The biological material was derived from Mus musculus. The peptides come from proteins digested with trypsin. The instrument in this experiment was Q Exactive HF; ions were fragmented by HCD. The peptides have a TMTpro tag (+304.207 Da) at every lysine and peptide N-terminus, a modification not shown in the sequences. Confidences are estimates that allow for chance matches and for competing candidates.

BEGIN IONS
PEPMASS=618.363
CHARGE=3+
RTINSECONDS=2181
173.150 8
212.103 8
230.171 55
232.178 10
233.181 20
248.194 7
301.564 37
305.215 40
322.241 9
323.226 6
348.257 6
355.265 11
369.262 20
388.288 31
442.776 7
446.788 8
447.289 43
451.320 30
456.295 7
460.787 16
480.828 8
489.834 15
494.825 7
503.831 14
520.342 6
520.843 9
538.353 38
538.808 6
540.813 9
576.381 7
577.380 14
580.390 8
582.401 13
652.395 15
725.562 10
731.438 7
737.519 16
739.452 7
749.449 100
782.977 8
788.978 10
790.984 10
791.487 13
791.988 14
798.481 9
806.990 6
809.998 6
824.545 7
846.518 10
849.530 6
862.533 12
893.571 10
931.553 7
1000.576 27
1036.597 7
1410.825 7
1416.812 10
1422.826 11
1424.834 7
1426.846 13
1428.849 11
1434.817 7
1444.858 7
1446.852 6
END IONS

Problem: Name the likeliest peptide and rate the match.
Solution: KSS(ph)LPNSK (very strong, 98%)

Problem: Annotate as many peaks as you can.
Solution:
y1	451.320
y2	538.353
y3	652.395
y4	749.449
y5	862.533
b1	737.519
b1++	369.262
b2	824.545
y2-H2O	520.342
y4-H2O	731.438
y6-H3PO4	931.553
b3-H3PO4	893.571
b3-H3PO4++	447.289
b4-H3PO4++	503.831
cleaved tag	305.215